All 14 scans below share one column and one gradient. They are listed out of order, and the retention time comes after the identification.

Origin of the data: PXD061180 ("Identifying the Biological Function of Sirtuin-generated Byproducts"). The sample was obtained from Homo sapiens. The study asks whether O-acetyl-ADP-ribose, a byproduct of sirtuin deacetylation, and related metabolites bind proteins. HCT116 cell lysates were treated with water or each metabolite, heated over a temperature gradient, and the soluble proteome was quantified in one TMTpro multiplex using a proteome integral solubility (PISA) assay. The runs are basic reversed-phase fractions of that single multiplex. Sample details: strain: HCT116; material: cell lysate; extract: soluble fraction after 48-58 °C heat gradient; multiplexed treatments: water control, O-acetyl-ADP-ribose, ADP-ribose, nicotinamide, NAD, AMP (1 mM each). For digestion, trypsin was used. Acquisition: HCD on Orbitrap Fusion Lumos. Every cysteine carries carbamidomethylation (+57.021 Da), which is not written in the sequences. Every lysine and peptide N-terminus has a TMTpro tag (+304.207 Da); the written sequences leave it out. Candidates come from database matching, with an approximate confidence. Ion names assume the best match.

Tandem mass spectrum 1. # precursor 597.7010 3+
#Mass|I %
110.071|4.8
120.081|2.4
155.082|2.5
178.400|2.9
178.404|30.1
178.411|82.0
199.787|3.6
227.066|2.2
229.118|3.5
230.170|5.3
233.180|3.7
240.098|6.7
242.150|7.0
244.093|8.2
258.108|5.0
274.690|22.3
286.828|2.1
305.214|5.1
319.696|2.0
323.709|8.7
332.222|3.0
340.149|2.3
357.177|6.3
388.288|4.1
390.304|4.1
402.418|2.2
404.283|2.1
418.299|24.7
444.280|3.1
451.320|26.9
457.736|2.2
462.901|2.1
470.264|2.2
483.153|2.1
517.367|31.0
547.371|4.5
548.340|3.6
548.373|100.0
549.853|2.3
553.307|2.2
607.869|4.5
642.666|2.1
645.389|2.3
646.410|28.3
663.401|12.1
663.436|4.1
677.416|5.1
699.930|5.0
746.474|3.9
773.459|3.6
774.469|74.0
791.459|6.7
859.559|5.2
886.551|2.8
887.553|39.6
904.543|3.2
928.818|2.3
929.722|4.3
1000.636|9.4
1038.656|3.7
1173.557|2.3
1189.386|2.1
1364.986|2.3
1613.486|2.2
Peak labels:
y1	451.320
y2	548.373
y2++	274.690
y3	663.401
y4	791.459
y5	904.543
b1	418.299
b2	517.367
b3	646.410
b4	774.469
b5	887.553
b6	1000.636
y3-H2O	645.389
a1	390.304
a4	746.474
a5	859.559
internal VE	229.118
internal EQ-H2O	240.098
internal QL	242.150
internal QD	244.093
internal EQ	258.108
internal VEQ	357.177
internal VEQL	470.264
whole tag	305.214
Leading candidate: LVEQLLQDPK
Certainty: near certain, 99%
Elution time: 81.3 minutes

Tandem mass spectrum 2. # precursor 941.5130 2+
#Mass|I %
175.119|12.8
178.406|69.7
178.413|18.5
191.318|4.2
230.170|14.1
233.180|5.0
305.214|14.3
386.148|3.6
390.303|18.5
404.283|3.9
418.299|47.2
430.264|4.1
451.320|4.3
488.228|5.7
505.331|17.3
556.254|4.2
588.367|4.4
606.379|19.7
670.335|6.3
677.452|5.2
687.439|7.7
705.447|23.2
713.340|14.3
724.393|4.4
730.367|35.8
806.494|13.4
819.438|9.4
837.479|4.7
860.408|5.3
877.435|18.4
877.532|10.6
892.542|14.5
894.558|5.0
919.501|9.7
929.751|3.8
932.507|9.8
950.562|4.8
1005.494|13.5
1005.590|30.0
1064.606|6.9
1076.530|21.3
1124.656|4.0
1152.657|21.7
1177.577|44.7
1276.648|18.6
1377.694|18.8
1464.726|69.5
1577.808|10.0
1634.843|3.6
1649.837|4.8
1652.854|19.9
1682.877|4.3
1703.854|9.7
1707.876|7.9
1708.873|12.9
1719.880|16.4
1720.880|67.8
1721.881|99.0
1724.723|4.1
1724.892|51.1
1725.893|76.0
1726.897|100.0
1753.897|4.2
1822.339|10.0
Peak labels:
y1	175.119
y7	730.367
y8	877.435
y9	1005.494
y10	1076.530
y11	1177.577
y12	1276.648
y13	1377.694
y14	1464.726
b1	418.299
b2	505.331
b3	606.379
b4	705.447
b5	806.494
b6	877.532
b7	1005.590
b8	1152.657
y4-NH3	488.228
y7-NH3	713.340
y8-NH3	860.408
b3-H2O	588.367
b4-H2O	687.439
b13-NH3	1577.808
a1	390.303
a4	677.452
prec-H2O++	932.507
internal PGAC	386.148
internal PGACGL	556.254
whole tag	305.214
Leading candidate: LSTVTAQFPGACGLR
Certainty: near certain, 99%
Elution time: 63.6 minutes

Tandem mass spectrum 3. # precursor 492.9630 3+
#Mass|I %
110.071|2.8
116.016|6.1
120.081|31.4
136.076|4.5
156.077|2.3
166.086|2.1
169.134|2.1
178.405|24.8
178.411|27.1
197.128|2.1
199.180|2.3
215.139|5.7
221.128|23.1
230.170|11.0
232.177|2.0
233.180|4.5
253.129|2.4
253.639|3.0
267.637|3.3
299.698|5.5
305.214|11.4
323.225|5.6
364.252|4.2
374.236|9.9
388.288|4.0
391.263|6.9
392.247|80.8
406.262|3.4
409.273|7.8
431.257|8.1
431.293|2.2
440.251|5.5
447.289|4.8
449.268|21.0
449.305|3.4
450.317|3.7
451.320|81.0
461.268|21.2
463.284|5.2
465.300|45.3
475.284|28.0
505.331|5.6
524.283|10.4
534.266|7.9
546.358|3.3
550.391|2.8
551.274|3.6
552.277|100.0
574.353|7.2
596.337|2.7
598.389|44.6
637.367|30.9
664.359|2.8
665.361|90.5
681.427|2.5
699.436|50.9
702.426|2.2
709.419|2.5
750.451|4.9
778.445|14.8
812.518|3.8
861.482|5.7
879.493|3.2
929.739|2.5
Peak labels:
y1	451.320
y2	598.389
y2++	299.698
y3	699.436
y4	812.518
b1	392.247
b2	552.277
b3	665.361
b4	778.445
b5	879.493
y3-H2O	681.427
b2-H2O	534.266
b5-H2O	861.482
a1	364.252
a2	524.283
a3	637.367
a4	750.451
internal IT-H2O	197.128
internal IT	215.139
imm. F	120.081
whole tag	305.214
Leading candidate: SCLITFK
Certainty: near certain, 99%
Elution time: 55.7 minutes

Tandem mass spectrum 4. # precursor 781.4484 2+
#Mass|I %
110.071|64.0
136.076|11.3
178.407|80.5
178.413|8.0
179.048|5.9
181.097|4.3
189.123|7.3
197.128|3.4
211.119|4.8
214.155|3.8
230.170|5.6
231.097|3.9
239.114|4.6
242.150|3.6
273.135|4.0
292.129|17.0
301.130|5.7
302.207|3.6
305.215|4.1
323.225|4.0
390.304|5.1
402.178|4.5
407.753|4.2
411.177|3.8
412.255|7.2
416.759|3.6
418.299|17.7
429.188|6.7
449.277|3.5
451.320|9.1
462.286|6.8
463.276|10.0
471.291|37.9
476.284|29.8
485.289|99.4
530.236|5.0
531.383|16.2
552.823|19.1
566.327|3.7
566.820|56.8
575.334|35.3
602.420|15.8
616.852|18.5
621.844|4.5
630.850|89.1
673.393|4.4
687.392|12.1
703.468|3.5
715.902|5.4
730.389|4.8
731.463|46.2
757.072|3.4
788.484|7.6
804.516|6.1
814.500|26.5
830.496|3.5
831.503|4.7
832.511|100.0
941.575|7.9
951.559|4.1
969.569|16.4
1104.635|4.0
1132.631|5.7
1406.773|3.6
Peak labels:
y2	189.123
y3	302.207
y6	730.389
b1	418.299
b2	531.383
b3	602.420
b4	731.463
b5	832.511
b6	969.569
b6++	485.289
b7	1132.631
b7++	566.820
b8++	630.850
b9++	687.392
b10++	715.902
y4-H2O	412.255
b5-H2O	814.500
b6-H2O	951.559
b6-H2O++	476.284
b8-H2O++	621.844
a1	390.304
a4	703.468
a5	804.516
a6	941.575
a7	1104.635
internal TH-CO	211.119
internal QL-CO	214.155
internal ET	231.097
internal TH	239.114
internal QL	242.150
internal HY-CO	273.135
internal YQ	292.129
internal HY	301.130
internal THY	402.178
internal HYQ	429.188
internal THYQ	530.236
imm. H	110.071
imm. Y	136.076
whole tag	305.215
Leading candidate: LLAETHYQLGL
Certainty: near certain, 99%
Elution time: 77.6 minutes

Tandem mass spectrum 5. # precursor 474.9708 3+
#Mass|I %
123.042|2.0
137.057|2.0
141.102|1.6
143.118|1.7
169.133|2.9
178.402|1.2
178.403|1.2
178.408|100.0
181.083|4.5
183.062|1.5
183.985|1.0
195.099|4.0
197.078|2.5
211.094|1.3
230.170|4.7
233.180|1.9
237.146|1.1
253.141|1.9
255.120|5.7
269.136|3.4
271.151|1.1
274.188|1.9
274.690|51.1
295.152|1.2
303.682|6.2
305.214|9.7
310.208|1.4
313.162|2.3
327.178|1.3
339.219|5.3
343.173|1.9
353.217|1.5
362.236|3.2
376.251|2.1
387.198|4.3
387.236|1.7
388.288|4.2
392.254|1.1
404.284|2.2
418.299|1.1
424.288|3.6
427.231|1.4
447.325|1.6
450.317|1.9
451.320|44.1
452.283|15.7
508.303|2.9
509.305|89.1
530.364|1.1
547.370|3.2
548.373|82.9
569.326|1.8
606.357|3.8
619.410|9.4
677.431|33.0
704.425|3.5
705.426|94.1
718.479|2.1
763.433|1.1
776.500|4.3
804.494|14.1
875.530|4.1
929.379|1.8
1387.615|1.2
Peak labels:
y1	451.320
y2	548.373
y2++	274.690
y3	619.410
y3++	310.208
y4	718.479
b1	452.283
b2	509.305
b3	606.357
b4	705.426
b5	804.494
b6	875.530
y2-H2O	530.364
a1	424.288
a4	677.431
a5	776.500
internal GPVV	353.217
whole tag	305.214
Leading candidate: FGPVVAPK
Certainty: near certain, 99%
Elution time: 46.1 minutes

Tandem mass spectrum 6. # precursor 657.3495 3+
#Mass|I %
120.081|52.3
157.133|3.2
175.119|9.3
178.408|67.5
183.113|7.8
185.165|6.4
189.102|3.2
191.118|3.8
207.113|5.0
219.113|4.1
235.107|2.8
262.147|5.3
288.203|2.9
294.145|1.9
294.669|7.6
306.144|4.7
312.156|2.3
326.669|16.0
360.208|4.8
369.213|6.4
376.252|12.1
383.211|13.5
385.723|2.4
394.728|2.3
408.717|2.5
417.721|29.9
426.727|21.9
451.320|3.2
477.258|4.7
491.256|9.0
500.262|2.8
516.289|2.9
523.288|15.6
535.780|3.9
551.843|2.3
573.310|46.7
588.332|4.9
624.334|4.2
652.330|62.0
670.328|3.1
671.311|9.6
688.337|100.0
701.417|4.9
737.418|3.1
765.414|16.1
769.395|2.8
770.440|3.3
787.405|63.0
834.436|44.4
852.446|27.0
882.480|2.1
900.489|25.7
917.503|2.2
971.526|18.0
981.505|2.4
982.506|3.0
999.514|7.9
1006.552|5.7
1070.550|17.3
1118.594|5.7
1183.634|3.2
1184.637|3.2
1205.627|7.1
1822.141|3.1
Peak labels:
y1	175.119
y2	288.203
y4	516.289
y5	573.310
y6	688.337
y7	787.405
y8	900.489
y9	971.526
y10	1118.594
y11	1205.627
b1	376.252
b2	523.288
b3	652.330
b4	765.414
b5	852.446
b6	999.514
b7	1070.550
b8	1183.634
y6-NH3	671.311
b3-CH4SO	588.332
b4-CH4SO	701.417
b5-H2O	834.436
b6-H2O	981.505
b7-CH4SO	1006.552
a3	624.334
a4	737.418
internal FA-CO	191.118
internal SF-CO	207.113
internal FA	219.113
internal SF	235.107
internal SFA	306.144
imm. F	120.081
b8 isotope	1184.637
Leading candidate: AM(ox)ELSFALVN(deam)GNNIR
Certainty: near certain, 99%
Elution time: 67.3 minutes

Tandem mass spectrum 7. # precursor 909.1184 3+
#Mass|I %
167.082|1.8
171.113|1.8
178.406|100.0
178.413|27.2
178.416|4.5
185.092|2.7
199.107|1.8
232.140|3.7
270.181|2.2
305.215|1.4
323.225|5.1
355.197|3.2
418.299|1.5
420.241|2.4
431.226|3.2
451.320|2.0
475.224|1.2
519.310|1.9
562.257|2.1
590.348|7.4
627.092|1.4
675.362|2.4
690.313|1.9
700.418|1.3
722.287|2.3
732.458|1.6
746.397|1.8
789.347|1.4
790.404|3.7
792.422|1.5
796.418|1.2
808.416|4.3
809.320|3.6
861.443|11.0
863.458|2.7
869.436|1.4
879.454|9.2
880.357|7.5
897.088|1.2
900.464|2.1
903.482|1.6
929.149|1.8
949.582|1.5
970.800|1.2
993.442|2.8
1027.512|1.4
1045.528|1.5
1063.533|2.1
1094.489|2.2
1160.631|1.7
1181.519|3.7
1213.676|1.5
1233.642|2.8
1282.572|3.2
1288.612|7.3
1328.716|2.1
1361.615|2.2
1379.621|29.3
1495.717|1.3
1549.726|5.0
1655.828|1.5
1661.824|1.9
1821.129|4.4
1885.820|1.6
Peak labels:
y2	232.140
y4	475.224
y5	562.257
y6	722.287
y7	809.320
y8	880.357
y9	993.442
y10	1094.489
y11	1181.519
y12	1282.572
y13	1379.621
y13++	690.313
y15	1549.726
b1	420.241
b2	519.310
b3	590.348
b4	808.416
b5	879.454
b7	1063.533
b9	1233.642
y13-H2O	1361.615
b4-H2O	790.404
b5-H2O	861.443
b7-H2O	1045.528
b10-H2O	1328.716
internal PSIG	355.197
whole tag	305.215
Leading candidate: DVAW(diox)APSIGLPTSTIASCSQDGR
Certainty: very likely, 90%
Elution time: 68.7 minutes

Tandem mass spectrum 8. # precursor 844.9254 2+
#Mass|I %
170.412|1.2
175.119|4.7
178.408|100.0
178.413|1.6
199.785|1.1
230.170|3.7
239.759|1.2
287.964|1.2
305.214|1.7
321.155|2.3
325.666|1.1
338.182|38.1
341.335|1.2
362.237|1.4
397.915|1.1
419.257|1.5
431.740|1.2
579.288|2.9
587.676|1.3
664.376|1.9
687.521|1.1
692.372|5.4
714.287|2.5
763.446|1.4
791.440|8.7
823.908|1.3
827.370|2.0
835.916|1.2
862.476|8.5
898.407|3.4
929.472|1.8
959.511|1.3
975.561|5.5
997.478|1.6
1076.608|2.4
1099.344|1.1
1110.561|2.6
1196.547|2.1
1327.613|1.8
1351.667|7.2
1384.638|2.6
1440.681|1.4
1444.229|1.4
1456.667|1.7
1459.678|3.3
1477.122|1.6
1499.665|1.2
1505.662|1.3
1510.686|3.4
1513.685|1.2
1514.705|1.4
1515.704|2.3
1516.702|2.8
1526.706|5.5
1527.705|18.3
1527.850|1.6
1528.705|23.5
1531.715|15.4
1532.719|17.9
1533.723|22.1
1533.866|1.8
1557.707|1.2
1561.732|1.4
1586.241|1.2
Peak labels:
y1	175.119
y2	338.182
y5	714.287
y6	827.370
y7	898.407
y8	997.478
y9	1110.561
y11	1327.613
b1	362.237
b2	419.257
b3	579.288
b4	692.372
b5	791.440
b6	862.476
b7	975.561
b8	1076.608
b10	1351.667
y2-NH3	321.155
a4	664.376
a5	763.446
prec-H2O++	835.916
whole tag	305.214
Leading candidate: GGCLVALTCDYR
Certainty: near certain, 99%
Elution time: 41.2 minutes

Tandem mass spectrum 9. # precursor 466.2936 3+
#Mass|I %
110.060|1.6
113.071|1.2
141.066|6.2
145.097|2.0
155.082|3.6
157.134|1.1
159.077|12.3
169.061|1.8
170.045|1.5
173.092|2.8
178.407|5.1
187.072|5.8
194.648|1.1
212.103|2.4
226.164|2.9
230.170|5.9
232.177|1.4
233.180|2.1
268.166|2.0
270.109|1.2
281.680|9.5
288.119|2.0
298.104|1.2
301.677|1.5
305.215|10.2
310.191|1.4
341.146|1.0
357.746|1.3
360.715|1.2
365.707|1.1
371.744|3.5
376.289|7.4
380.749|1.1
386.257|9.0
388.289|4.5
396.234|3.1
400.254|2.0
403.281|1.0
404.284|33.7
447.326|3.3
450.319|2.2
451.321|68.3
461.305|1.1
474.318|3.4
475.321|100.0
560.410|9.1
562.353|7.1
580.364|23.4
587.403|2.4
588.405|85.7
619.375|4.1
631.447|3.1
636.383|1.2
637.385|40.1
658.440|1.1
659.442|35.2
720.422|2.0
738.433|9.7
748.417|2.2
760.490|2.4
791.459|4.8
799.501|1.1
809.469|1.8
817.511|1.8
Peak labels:
y1	451.321
y1++	226.164
y2	580.364
y3	637.385
y4	738.433
y5	809.469
b1	404.284
b2	475.321
b3	588.405
b4	659.442
b5	760.490
b6	817.511
y2-H2O	562.353
y2-H2O++	281.680
y3-H2O	619.375
y3-H2O++	310.191
y4-H2O	720.422
y4-H2O++	360.715
y5-H2O	791.459
y5-H2O++	396.234
b6-H2O	799.501
a1	376.289
a2	447.326
a3	560.410
a4	631.447
internal TG-H2O	141.066
internal AT-CO	145.097
internal AT-H2O	155.082
internal TG	159.077
internal GE-H2O	169.061
internal AT	173.092
internal GE	187.072
internal TGE-H2O	270.109
internal TGE	288.119
whole tag	305.215
Leading candidate: VALATGEK
Certainty: near certain, 99%
Elution time: 22.4 minutes

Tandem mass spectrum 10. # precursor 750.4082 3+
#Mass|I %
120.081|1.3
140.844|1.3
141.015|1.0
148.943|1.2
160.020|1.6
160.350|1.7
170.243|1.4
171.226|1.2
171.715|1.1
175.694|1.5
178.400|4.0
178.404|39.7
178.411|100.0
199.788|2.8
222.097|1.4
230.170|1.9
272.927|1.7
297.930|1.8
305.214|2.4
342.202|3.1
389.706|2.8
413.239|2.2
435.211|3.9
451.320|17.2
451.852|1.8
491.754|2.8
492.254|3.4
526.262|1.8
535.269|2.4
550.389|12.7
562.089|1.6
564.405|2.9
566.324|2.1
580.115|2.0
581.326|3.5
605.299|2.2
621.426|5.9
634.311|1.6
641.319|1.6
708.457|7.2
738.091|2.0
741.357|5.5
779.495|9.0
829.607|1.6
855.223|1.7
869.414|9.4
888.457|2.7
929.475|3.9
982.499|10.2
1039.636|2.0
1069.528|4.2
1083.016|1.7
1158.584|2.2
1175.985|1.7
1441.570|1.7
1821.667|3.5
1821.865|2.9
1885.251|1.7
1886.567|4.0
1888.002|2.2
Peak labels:
y1	451.320
y2	550.389
y3	621.426
y4	708.457
y5	779.495
b2	581.326
b3	741.357
b4	869.414
b5	982.499
b6	1069.528
imm. F	120.081
whole tag	305.214
Leading candidate: EFCQLSTGGSVASAVK
Certainty: near certain, 99%
Elution time: 49.0 minutes

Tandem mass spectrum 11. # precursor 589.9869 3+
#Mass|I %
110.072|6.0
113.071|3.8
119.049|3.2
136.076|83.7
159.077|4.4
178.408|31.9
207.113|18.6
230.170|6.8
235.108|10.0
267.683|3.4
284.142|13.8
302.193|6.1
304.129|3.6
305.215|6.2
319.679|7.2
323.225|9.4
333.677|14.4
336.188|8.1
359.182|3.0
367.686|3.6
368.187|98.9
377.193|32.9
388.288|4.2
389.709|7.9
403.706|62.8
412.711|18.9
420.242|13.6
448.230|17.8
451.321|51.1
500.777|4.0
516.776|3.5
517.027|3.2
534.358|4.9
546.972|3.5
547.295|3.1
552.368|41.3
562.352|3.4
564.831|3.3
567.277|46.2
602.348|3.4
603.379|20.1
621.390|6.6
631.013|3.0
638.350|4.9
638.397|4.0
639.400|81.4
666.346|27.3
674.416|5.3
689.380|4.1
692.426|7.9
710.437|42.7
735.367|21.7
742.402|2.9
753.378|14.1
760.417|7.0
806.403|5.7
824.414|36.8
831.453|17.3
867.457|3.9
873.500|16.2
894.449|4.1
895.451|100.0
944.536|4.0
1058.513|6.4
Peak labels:
y1	451.321
y2	552.368
y3	639.400
y4	710.437
y5	873.500
y6	944.536
b1	420.242
b2	567.277
b3	666.346
b4	753.378
b5	824.414
b6	895.451
b7	1058.513
y2-H2O	534.358
y2-H2O++	267.683
y3-H2O	621.390
y4-H2O	692.426
b3-CH4SO	602.348
b4-CH4SO	689.380
b4-H2O	735.367
b5-CH4SO	760.417
b5-H2O	806.403
b6-CH4SO	831.453
a3	638.350
a6	867.457
internal SA	159.077
internal AY-CO	207.113
internal AY	235.108
imm. Y	136.076
whole tag	305.215
Leading candidate: DM(ox)VSAAYASTK
Certainty: near certain, 99%
Elution time: 16.7 minutes

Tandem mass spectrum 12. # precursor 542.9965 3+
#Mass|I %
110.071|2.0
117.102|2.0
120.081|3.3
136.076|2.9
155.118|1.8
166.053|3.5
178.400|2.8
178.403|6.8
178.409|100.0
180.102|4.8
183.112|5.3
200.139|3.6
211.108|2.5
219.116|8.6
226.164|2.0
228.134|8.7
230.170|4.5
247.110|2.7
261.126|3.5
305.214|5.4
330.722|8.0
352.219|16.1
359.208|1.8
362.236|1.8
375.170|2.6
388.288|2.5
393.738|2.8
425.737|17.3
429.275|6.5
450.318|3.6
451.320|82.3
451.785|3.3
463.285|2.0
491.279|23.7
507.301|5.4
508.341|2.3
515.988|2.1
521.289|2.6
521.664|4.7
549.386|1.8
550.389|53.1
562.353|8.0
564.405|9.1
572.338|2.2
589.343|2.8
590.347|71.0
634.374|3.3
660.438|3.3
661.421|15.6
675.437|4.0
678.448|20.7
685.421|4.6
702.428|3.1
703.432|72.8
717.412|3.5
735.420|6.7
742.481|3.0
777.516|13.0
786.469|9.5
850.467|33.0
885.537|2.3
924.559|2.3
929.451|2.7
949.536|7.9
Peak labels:
y1	451.320
y1++	226.164
y2	550.389
y3	678.448
y4	777.516
y5	924.559
b1	362.236
b2	491.279
b3	590.347
b4	703.432
b5	850.467
b6	949.536
y3-H2O	660.438
y3-NH3	661.421
b3-H2O	572.338
b4-H2O	685.421
b5-CH4SO	786.469
b6-CH4SO	885.537
a2	463.285
a3	562.353
a4	675.437
prec-CH4SO+++	521.664
internal VQ-CO	200.139
internal M(ox)V-CO	219.116
internal VQ	228.134
internal M(ox)V	247.110
internal LM(ox)	261.126
internal M(ox)VQ	375.170
whole tag	305.214
Leading candidate: GEVLM(ox)VQVK
Certainty: near certain, 99%
Elution time: 43.0 minutes

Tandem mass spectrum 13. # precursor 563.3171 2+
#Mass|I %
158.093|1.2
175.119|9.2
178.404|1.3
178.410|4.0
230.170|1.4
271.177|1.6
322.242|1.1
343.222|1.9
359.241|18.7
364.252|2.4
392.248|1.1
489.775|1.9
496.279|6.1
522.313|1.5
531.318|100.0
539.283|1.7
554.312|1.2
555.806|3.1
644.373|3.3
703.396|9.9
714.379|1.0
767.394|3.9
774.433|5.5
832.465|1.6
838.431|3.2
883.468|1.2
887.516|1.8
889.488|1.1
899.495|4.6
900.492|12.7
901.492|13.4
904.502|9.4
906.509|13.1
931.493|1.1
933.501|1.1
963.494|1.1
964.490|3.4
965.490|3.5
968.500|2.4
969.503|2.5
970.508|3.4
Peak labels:
y1	175.119
y3	359.241
b1	392.248
b2	539.283
b4	767.394
b5	838.431
y1-NH3	158.093
y2-NH3	271.177
b4-CH4SO	703.396
b5-CH4SO	774.433
b6-CH4SO	887.516
b6-H2O	933.501
a1	364.252
prec-CH4SO++	531.318
prec-H2O++	554.312
Leading candidate: SM(ox)LDAIR
Certainty: near certain, 99%
Elution time: 16.3 minutes

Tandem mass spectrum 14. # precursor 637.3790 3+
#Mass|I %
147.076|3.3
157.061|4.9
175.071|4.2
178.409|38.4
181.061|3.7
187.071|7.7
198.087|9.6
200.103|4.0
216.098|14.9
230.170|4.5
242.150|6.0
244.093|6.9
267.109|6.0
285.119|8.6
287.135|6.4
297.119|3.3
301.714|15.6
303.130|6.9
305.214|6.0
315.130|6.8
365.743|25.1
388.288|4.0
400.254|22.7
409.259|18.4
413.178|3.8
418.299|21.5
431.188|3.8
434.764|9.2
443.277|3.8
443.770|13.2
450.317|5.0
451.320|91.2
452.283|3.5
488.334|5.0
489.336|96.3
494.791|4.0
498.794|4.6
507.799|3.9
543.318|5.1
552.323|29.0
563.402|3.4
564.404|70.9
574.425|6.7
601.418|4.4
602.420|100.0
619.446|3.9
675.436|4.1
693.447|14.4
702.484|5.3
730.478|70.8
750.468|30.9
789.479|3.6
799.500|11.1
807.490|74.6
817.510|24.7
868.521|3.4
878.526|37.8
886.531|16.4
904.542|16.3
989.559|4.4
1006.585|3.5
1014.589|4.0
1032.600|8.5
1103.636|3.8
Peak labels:
y1	451.320
y2	564.404
y3	693.447
y4	750.468
y5	807.490
y6	878.526
y7	1006.585
b1	418.299
b2	489.336
b3	602.420
b4	730.478
b5	817.510
b6	904.542
b7	1032.600
b8	1103.636
y3-H2O	675.436
y5-H2O	789.479
y7-NH3	989.559
y7-H2O++	494.791
b5-H2O	799.500
b6-H2O	886.531
b7-H2O	1014.589
a3	574.425
a4	702.484
internal SS-CO	147.076
internal SS-H2O	157.061
internal SS	175.071
internal GE	187.071
internal QS-H2O	198.087
internal QA	200.103
internal QS	216.098
internal IQ	242.150
internal GGE	244.093
internal QSS-H2O	285.119
internal SQA	287.135
internal QSS	303.130
internal AGGE	315.130
internal QSSQ	431.188
whole tag	305.214
Leading candidate: LAIQSSQAGGELK
Certainty: near certain, 99%
Elution time: 37.1 minutes